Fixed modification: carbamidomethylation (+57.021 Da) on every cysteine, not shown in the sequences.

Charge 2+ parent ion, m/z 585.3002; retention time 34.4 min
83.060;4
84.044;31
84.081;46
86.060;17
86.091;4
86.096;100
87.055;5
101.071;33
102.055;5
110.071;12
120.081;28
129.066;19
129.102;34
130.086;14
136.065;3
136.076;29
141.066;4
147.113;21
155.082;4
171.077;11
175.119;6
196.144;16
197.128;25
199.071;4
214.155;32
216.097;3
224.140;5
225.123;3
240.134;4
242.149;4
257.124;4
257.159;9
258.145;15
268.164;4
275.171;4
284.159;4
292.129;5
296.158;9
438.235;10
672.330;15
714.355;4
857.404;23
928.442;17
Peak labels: y1 +K 147.11 | y2 +Q 275.17 | y3 +Y 438.24 | y5 +SF 672.33 | y7 +GQ 857.40 | y8 +A 928.44 | b2 +QL 242.15 | y1-H2O 129.10 | y1-NH3 130.09 | y2-H2O 257.16 | y2-NH3 258.15 | b2-H2O 224.14 | b2-NH3 225.12 | b3-NH3 296.16 | b7-H2O 714.36 | a1 101.07 | a2 214.16 | internal AG 129.07 | internal QS 216.10 | internal AGQ 257.12 | internal YQ 292.13 | Imm-Q-NH3 84.04 | Imm-K-NH3 84.08 | Imm-L/I 86.10 | Imm-F 120.08 | Imm-Y 136.08
Leading candidate: QLAGQSFYQK (confidence 99%)
Chemical formula: C53H80N14O16 | Calculated mass: 1168.5877 Da | Backbone bonds with an ion: 6 of 9 | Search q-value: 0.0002 | Species: Homo sapiens

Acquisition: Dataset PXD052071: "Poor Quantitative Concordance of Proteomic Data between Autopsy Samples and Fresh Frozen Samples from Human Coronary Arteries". Sample: Homo sapiens. Conditions of this sample: material: left anterior descending coronary artery, proximal segment. The protease used was trypsin. The instrument in this experiment was Q Exactive HF; ions were fragmented by HCD.